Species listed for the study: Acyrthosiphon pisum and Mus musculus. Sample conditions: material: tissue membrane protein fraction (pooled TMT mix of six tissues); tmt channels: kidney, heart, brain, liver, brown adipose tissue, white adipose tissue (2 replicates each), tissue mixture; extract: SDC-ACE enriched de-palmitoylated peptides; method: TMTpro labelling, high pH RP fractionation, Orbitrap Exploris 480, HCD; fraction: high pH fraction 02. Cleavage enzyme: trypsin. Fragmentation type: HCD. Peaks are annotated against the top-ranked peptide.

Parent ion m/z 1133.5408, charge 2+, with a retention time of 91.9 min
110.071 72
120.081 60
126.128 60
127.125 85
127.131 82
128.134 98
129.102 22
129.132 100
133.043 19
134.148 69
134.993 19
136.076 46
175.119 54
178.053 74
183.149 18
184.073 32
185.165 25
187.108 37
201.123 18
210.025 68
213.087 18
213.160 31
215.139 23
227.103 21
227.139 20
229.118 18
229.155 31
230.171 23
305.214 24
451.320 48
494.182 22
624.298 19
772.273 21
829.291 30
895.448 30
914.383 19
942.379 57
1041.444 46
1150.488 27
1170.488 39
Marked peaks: 175.119 y1, 183.149 a2, 120.081 imm F, 136.076 imm Y
Top candidate: IPTQEFM[+15.9949]NYFRALENGYR isolated at M+1 (30%)
Measured neutral mass: 2265.067 Da (M+1 peak)